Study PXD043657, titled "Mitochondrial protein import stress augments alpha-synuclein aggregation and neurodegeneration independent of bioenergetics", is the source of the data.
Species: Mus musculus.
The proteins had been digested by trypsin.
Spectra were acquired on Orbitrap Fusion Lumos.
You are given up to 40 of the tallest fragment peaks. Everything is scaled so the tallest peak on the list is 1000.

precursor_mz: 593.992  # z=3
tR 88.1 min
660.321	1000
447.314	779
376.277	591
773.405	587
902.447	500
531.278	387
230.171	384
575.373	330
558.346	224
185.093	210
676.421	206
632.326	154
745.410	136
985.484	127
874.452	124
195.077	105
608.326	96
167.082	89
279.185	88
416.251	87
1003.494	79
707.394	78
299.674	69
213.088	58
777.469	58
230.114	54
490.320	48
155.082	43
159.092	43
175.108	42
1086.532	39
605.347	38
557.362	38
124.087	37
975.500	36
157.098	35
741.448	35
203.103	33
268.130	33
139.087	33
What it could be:
1. [TMT6plex]-WDELETTTQAK[TMT6plex] (secure)
Elemental formula: C73[13C]8H128N16[15N]2O26; Share of listed intensity explained: 88%; Cleavages seen: 10 of 10; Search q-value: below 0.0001; Source protein: Spectrin beta chain (Sptbn2, Q68FG2); Neutral mass: 1778.954 Da
Fragment assignments: 159.092 -> imm(W), 175.108 -> int(TT-CO), 185.093 -> int(TT-H2O), 203.103 -> int(TT), 230.114 -> int(TQ), 230.171 -> tag ion, 376.277 -> y1, 416.251 -> b1, 447.314 -> y2, 531.278 -> b2, 557.362 -> y3-H2O, 558.346 -> y3-NH3, 575.373 -> y3, 632.326 -> a3, 660.321 -> b3, 676.421 -> y4, 745.410 -> a4, 773.405 -> b4, 777.469 -> y5, 874.452 -> a5, 902.447 -> b5, 975.500 -> a6, 985.484 -> b6-H2O, 1003.494 -> b6, 1086.532 -> b7-H2O